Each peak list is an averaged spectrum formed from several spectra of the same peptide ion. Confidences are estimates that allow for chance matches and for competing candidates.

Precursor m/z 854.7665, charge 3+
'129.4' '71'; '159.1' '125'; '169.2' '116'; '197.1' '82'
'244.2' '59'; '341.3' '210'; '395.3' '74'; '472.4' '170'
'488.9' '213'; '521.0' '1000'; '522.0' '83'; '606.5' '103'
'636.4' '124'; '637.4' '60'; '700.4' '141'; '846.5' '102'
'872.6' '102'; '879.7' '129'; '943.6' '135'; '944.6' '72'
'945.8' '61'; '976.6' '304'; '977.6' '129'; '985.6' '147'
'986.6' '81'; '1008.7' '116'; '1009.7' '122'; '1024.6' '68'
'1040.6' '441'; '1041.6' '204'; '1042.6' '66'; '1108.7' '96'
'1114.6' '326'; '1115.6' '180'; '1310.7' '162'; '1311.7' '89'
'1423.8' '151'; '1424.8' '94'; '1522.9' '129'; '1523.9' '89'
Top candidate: GAWYWAHLEPVLVPPAETGM[Oxidation]PPK (very strong, 99%)
Modifications: oxidation on M20
Molecular formula: C122H176N28O31S
Calculated mass: 2561.2777 Da
Intensity explained: 71%
Cleavages seen: 12 of 22
Residues whose order the peaks leave open: G1-H7, A16-T18, G19-M20, P22-K23
Matched peaks: 159.1: immonium W; 244.2: y_2; 341.3: y_3; 472.4: y_9^2; 521.0: y_10^2; 606.5: b_10^2; 636.4: a_5; 846.5: y_8; 872.6: b_7; 943.6: y_9; 944.6: y_9+i; 985.6: b_8; 986.6: b_8+i; 1009.7: b_18^2; 1040.6: y_10; 1041.6: y_10+i; 1114.6: b_9; 1115.6: b_9+i; 1310.7: b_11; 1311.7: b_11+i; 1423.8: b_12; 1424.8: b_12+i; 1522.9: b_13; 1523.9: b_13+i

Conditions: The analysed material came from Zea mays. How were the ions fragmented? By HCD. Low-resolution MS/MS; allow 0.5 m/z on fragment masses.